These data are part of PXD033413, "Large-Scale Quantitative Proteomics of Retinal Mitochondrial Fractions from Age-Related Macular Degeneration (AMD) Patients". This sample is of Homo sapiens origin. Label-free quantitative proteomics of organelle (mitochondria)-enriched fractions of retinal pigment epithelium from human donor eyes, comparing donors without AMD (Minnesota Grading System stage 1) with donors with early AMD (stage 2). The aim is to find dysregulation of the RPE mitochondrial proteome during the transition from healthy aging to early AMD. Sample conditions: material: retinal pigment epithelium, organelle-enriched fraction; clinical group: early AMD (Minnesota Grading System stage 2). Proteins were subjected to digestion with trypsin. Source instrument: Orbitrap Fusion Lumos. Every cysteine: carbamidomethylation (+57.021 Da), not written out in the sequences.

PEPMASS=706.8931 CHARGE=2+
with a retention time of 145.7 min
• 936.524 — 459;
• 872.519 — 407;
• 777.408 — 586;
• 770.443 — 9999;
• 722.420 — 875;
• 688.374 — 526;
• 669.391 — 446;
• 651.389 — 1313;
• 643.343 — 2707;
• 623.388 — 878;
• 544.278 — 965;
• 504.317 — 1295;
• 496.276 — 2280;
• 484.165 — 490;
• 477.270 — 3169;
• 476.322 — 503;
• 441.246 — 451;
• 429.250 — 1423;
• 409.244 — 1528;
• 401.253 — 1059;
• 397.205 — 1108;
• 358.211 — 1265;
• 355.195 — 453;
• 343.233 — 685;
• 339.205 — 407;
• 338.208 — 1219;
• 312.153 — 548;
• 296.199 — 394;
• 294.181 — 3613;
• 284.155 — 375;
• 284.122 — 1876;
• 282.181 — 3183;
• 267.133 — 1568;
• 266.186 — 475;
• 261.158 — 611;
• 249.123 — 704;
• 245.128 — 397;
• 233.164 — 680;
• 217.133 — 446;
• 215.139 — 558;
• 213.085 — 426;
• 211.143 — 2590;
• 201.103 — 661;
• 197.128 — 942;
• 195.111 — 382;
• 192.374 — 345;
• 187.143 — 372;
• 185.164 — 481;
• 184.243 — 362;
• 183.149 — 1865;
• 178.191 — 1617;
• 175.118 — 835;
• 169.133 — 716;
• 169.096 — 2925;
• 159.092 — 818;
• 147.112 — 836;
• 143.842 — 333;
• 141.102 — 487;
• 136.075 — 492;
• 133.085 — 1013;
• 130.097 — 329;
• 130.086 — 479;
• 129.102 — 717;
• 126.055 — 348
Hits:
#1 VDPALFPPVPLFT	75%
What each peak is: 249.123 y2-H2O, 267.133 y2, 282.181 internal PAL, 284.122 internal DPA, 294.181 internal PPV, 312.153 b3, 358.211 internal LFP, 397.205 internal DPAL, 429.250 internal PALF, 441.246 internal FPPV, 477.270 y4, 496.276 b5, 504.317 internal PPVPL, 643.343 b6, 651.389 internal PPVPLF, 770.443 y7, 936.524 b9